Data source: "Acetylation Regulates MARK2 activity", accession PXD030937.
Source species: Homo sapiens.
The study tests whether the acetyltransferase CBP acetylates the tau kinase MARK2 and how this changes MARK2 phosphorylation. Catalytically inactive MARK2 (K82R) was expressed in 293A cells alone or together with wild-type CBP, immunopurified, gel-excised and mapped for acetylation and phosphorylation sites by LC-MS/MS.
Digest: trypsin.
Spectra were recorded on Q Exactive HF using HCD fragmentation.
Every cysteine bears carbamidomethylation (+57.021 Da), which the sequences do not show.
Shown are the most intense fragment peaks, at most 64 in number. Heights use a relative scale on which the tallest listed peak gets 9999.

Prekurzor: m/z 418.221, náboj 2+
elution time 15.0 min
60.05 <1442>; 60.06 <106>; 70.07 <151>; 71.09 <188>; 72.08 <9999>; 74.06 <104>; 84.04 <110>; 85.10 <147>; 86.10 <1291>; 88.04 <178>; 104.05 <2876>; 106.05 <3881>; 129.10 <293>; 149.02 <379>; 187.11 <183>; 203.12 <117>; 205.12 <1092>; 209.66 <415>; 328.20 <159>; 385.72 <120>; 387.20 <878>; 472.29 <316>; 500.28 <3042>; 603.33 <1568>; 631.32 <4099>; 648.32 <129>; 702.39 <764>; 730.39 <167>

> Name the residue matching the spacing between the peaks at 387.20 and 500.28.
The match is leucine or isoleucine (L/I): gap 113.08, residue mass 113.08.

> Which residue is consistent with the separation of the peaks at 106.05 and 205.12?
A residue mass of 99.07, that of valine (V), matches the observed gap of 99.07.

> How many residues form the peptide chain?
Number of residues: 7.

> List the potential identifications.
RTELMVS
Estimated probability: 90%
Close rivals: none

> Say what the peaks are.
{"106.05": "y1", "205.12": "y2", "387.20": "b3", "500.28": "b4", "631.32": "b5", "730.39": "b6", "88.04": "y1-H2O", "187.11": "y2-H2O", "472.29": "a4", "603.33": "a5", "702.39": "a6", "60.05": "imm. S", "72.08": "imm. V", "74.06": "imm. T", "84.04": "imm. E-H2O", "86.10": "imm. L/I", "104.05": "imm. M"}

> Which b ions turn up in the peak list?
b3, b4, b5 and b6.

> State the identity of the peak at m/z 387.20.
The peak at m/z 387.20 comes from b3, that is, the first 3 residues (RTE), charge 1+.

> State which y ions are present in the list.
y1 and y2.